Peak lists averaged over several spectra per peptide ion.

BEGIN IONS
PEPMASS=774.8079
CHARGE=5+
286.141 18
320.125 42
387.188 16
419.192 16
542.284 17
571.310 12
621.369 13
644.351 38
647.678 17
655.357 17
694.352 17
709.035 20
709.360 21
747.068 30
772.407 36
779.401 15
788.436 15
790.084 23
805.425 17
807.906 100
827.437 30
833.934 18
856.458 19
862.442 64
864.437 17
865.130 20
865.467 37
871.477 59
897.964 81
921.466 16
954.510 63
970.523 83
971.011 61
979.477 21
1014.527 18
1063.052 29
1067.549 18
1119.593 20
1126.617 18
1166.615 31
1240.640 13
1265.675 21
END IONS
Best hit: SIDAVVDVTN(deam)YVLLELGQPMHAFDKDRIEGGIVVR
Chance of being right: 90%
Mods: deamidation on N10; Calculated mass: 3869.0033 Da; Share of listed intensity explained: 35%; Bonds covered: 9 of 34; Taxon: Escherichia coli
Interpreted peaks: 286.141 (int(DAV)) | 387.188 (b4+) | 571.310 (y15+++) | 621.369 (y11++) | 709.035 (y19+++) | 709.360 (y19+++ 13C) | 827.437 (y22+++) | 856.458 (y15++) | 865.130 (y23+++) | 865.467 (y23+++ 13C) | 970.523 (y17++) | 971.011 (y17++ 13C) | 1063.052 (y19++) | 1119.593 (y20++) | 1166.615 (b32+++) | 1240.640 (y22++)

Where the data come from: Taxonomy: Escherichia coli. Fragmentation mode: HCD.